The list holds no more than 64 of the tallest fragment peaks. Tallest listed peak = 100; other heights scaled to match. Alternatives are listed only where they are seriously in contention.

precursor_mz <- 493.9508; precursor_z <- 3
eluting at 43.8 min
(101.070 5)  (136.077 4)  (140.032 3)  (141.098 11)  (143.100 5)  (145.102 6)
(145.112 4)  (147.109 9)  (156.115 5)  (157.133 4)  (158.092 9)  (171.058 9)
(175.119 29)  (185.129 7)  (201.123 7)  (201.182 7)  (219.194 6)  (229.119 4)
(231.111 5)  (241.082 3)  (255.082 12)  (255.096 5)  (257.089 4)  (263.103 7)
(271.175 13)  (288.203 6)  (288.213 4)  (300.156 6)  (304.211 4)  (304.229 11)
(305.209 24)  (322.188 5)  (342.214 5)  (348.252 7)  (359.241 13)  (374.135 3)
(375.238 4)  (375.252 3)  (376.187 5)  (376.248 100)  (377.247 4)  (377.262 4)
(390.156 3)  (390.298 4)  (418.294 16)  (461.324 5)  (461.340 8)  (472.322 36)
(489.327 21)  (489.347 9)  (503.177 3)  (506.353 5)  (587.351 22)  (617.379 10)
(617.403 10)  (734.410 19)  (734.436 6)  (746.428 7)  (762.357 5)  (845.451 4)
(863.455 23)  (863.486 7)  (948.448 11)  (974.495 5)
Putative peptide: (+304.21)-ALQEFDLALR (almost certain)
Mods: an iTRAQ 8-plex tag on the N-terminus; Calculated monoisotopic mass: 1478.8400 Da; Share of listed intensity explained: 64%; Backbone bonds with an ion: 9 of 9; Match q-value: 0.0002; Protein match: Probable ATP-dependent RNA helicase DDX27 (Ddx27, Q921N6); Residues whose order the peaks leave open: none
Peak annotations: 376.25 b1; 472.32 y4; 175.12 y1; 305.21 whole tag; 863.46 y7; 587.35 y5; 489.33 b2; 734.41 y6; 271.18 y2-NH3; 359.24 y3; 617.40 b3; 158.09 y1-NH3; 461.34 a2; 263.10 int FD; 746.43 b4; 348.25 a1; 185.13 int LA; 201.12 int DL-CO; 288.20 y2; 300.16 int DLA; 101.07 imm Q; 342.21 y3-NH3; 376.19 int FDL; 974.50 y8-NH3; 229.12 int DL; 157.13 int LA-CO; 845.45 y7-H2O

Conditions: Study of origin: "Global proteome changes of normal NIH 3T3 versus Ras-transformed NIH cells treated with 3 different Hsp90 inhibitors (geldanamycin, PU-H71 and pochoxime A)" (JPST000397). The sample was sourced from Mus musculus. Experimental condition: material: cultured fibroblast cells; time: 24 h treatment; medium: DMEM with 10% fetal bovine serum; mixed in run: normal NIH-3T3 and Ras-transformed NIH-3T3 cells treated with vehicle (DMSO), geldanamycin, PU-H71 or pochoxime A. Proteolysis: trypsin. What were the spectra measured on? TripleTOF 5600.